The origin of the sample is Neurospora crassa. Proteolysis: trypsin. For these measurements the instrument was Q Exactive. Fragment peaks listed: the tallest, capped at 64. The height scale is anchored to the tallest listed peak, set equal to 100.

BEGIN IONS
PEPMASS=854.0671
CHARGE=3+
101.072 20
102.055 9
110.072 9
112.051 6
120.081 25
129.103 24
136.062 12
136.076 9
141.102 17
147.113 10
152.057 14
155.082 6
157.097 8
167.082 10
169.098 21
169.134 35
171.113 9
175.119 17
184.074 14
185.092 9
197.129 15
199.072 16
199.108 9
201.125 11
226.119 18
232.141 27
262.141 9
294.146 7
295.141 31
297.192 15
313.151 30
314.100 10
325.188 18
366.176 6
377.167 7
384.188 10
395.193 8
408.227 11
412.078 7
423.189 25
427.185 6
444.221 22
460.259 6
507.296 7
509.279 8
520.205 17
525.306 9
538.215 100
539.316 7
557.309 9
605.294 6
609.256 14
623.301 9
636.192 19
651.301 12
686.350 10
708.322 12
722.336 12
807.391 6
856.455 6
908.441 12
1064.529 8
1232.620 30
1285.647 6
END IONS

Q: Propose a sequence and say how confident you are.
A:
1) (pyro)-QIS(ph)EDIAPSQPVPAGVTVVTMDDK 99%

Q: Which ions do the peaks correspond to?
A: 101.072 -> immonium Q | 102.055 -> immonium E | 129.103 -> y1-H2O+ | 147.113 -> y1+ | 197.129 -> a2+ | 226.119 -> int PAG | 262.141 -> y2+ | 294.146 -> b3-H3PO4+ | 295.141 -> int PSQ-H2O | 313.151 -> int PSQ | 325.188 -> int QPV | 377.167 -> y3+ | 384.188 -> int APSQ | 395.193 -> y7-H2O++ | 412.078 -> int S(ph)ED | 423.189 -> b4-H3PO4+ | 525.306 -> int PAGVTV | 538.215 -> b5-H3PO4+ | 609.256 -> y5+ | 636.192 -> b5+ | 651.301 -> b6-H3PO4+ | 708.322 -> y6+ | 722.336 -> b7-H3PO4+ | 807.391 -> y7+ | 908.441 -> y8+ | 1064.529 -> y10+ | 1232.620 -> y12+

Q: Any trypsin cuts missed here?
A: None present.

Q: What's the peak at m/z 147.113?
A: The signal at m/z 147.113 is annotated y1+: the last residue (K), charge 1+.